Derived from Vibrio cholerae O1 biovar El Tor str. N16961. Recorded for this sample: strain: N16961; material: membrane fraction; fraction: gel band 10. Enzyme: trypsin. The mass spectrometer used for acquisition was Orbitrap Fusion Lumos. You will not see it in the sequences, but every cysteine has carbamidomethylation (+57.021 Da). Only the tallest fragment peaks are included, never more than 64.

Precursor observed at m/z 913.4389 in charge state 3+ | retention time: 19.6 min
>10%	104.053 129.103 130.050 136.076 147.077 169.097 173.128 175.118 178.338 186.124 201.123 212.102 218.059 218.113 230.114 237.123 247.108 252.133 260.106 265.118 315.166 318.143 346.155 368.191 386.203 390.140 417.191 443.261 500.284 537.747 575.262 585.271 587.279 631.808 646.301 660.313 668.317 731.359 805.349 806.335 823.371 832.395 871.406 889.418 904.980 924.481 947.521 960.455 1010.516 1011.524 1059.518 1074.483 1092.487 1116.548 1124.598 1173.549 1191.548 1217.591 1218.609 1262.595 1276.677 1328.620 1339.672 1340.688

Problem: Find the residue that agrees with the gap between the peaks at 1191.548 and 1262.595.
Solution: The interval measures 71.047 and matches alanine (A), residue mass 71.037.

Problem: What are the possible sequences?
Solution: YTAATSNNPATVAMQTGVAGTACGKPAQ
ID confidence: 90%

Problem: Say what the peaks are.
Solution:
104.053: imm(M)
130.050: y1-NH3
136.076: imm(Y)
147.077: y1
169.097: PA internal
173.128: TV-CO internal
186.124: GK internal
201.123: TV internal
212.102: NP internal
218.059: CG internal
218.113: y2
230.114: QT internal
237.123: a2
247.108: b2-H2O
260.106: MQ internal
265.118: b2
315.166: y3
318.143: b3-H2O
346.155: CGK internal
386.203: QTGV internal
417.191: ACGK internal
443.261: y4
500.284: y5
660.313: y6
731.359: y7
805.349: b8-H2O
806.335: b8-NH3
832.395: y8
871.406: y9-H2O
889.418: y9
960.455: y10
1059.518: y11
1074.483: b11-H2O
1092.487: b11
1116.548: y12
1173.549: b12-H2O
1191.548: b12
1217.591: y13
1262.595: b13
1328.620: y14-NH3